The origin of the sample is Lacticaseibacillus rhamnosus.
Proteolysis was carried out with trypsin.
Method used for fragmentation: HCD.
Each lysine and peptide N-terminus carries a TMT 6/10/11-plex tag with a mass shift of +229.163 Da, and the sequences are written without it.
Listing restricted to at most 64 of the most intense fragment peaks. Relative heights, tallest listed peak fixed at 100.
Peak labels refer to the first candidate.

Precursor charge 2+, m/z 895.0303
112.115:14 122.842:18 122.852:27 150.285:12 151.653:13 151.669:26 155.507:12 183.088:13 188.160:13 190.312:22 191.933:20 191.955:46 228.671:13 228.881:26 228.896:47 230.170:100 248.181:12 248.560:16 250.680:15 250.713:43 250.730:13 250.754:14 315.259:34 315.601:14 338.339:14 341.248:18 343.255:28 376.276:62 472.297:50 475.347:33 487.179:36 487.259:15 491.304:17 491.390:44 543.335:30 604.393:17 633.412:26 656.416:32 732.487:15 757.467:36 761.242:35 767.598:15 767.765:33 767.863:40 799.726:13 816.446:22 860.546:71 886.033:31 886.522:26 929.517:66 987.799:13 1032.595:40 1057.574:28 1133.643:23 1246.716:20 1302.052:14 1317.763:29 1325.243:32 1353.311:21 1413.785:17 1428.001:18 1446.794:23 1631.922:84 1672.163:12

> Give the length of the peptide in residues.
Number of residues: 14.

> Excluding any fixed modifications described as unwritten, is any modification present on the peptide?
None to report.

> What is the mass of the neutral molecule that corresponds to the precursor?
1788.046 Da, which is the difference m/z − 1.00728 multiplied by 2.

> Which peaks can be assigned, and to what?
376.276	y1 +K
475.347	y2 +V
633.412	y4 +SA
732.487	y5 +V
860.546	y7 +GA
1032.595	y9 +GD
1133.643	y10 +T
1246.716	y11 +L
1317.763	y12 +A
1446.794	y13 +E
343.255	b1 +I
472.297	b2 +E
543.335	b3 +A
656.416	b4 +L
757.467	b5 +T
929.517	b7 +GD
1057.574	b9 +GA
1413.785	b13
315.259	a1
886.033	prec-18^2
886.522	prec-17^2
230.170	intact tag

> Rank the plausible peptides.
IEALTGDGAVSAVK, probability 99%

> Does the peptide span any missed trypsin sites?
It has none.

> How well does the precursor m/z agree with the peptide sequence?
The deviation from the calculated m/z of 895.0272 is +3.5 ppm.

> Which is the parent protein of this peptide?
FAD-dependent oxidoreductase (HWN39_08870, A0A7Y7UIM5), residues 217 to 230.